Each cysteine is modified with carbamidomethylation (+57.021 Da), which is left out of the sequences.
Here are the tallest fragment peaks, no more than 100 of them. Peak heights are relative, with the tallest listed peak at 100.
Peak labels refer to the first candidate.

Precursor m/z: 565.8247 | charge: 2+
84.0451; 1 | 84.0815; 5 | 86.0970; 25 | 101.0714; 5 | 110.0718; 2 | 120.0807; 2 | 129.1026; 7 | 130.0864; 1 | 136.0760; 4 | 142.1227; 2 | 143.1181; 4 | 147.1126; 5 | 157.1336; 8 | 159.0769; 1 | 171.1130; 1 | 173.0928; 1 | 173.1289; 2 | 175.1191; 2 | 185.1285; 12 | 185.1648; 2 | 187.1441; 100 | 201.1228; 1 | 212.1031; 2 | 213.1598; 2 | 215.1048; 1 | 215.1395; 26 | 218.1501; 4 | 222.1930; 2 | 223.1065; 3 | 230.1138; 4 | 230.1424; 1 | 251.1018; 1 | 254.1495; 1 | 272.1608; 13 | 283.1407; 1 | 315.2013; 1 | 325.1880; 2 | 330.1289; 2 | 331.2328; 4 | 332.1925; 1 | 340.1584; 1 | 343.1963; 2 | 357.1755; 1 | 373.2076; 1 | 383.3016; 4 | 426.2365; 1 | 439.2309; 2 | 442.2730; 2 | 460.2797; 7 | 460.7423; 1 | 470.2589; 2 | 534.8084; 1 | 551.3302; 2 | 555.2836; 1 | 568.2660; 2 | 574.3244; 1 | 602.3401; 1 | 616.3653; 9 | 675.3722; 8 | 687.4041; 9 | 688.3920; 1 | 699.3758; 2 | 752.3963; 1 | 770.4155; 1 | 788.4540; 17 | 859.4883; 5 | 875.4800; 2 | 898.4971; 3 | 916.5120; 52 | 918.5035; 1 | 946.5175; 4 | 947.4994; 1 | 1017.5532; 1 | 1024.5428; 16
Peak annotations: 84.0451 = immonium E-H2O; 84.0815 = immonium K-NH3; 86.0970 = immonium L/I; 129.1026 = y(1)-H2O; 130.0864 = y(1)-NH3; 143.1181 = internal LG-CO; 147.1126 = y(1); 157.1336 = internal LA-CO; 171.1130 = internal LG; 173.0928 = internal AT; 185.1285 = internal LA; 187.1441 = a(2); 201.1228 = y(2)-NH3; 212.1031 = internal GAT-H2O; 215.1395 = b(2); 218.1501 = y(2); 230.1138 = internal GAT; 254.1495 = b(3)-H2O; 272.1608 = b(3); 315.2013 = a(4); 325.1880 = b(4)-H2O; 331.2328 = y(3); 343.1963 = b(4); 357.1755 = internal AGVE; 426.2365 = b(5)-H2O; 460.2797 = y(4); 616.3653 = y(6); 687.4041 = y(7); 788.4540 = y(8); 859.4883 = y(9); 898.4971 = y(10)-H2O; 916.5120 = y(10)
Match: TLGATAGVELAK
P(correct): 99%
Mods: none | Chemical formula: C49H87N13O17 | Precursor mass error: +0.5 ppm | Bonds covered: 9 of 11 | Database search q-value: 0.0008 | Protein match: Mitochondrial phosphate carrier protein (SMACR_04143, A0A8S8ZS97) | Taxon: Sordaria macrospora | Observed mass: 1129.635 Da | Order not fixed by the main ion series: T1-L2, G7-V8

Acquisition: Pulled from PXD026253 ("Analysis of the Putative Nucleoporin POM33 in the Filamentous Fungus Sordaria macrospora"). The sample material stems from Sordaria macrospora. Conditions of this sample: material: mycelium; medium: biomalt maize medium (BMM), liquid; time: 3 days growth; extract: anti-TagRFP-T pulldown, in-gel tryptic digest. Proteolysis: trypsin. MS/MS acquired on Q Exactive HF. The peak lists were processed by MaxQuant, which moves fragments of known charge to their 1+ m/z.